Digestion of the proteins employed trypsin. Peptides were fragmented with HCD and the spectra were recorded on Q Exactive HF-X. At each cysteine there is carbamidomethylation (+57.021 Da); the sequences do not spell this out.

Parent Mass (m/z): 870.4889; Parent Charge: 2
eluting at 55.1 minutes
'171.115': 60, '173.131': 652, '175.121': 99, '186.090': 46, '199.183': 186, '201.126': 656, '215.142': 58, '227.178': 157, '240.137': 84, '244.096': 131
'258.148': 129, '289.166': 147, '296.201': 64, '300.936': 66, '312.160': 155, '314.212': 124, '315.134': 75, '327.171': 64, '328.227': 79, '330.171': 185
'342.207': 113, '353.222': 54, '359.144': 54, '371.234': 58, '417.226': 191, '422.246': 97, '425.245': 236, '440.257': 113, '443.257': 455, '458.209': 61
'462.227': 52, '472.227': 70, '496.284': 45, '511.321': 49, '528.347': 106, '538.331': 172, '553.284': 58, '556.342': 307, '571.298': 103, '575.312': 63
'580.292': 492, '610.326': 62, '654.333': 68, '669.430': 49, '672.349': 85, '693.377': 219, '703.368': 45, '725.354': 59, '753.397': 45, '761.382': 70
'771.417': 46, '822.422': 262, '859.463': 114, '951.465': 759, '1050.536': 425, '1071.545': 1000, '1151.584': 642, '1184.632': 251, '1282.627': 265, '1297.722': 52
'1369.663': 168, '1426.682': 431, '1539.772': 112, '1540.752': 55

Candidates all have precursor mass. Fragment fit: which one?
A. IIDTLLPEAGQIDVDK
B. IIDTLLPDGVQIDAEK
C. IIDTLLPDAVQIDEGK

It's B: IIDTLLPDGVQIDAEK. The number of matched b and y ions is 8 for A, 12 for B and 9 for C.

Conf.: very high
What each peak is: a2 199.18, b2 227.18, y2-H2O 258.15, a3 314.21, internal-TLL 328.23, y3-NH3 330.17, b3 342.21, b4-H2O 425.25, b4 443.26, y4 462.23, a5 528.35, b5-H2O 538.33, b5 556.34, y5 575.31, internal-PDGVQI 610.33, b6 669.43, y6 703.37, y8 859.46, y10 1071.55, y11 1184.63, y12 1297.72